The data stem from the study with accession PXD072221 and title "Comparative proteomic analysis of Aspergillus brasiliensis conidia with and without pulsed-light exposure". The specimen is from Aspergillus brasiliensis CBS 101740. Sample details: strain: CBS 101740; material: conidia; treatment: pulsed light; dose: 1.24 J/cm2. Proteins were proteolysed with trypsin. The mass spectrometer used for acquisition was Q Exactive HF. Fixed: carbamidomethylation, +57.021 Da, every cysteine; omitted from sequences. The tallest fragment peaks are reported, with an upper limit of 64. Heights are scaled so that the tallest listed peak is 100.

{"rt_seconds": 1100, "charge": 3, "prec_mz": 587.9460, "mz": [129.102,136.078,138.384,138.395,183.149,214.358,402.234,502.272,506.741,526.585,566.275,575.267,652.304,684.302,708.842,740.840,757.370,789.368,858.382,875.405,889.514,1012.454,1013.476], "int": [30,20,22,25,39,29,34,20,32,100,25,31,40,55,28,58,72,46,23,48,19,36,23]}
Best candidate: [+42.0106]-AAPLAM[+15.9949]HHDGATETGPK [90%]
PTMs: acetylation on the N-terminus and oxidation on M6
Intensity explained: 77%
Backbone bonds with an ion: 7 of 16
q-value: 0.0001
Taxon: Aspergillus brasiliensis
Precursor neutral mass: 1760.816 Da
Order taken from the database: A1-A2, A5-M6, D9-E13, T14-K17
Ion assignments:
526.585 y15³⁺
757.370 y15-CH4SO²⁺
740.840 y14²⁺
684.302 y13²⁺
875.405 y9
789.368 y15²⁺
652.304 y13-CH4SO²⁺
1012.454 y10
402.234 y4
506.741 y10²⁺
575.267 y11²⁺
129.102 y1-H2O
708.842 y14-CH4SO²⁺
566.275 int(PLAM[+15.9949]H)
858.382 y9-NH3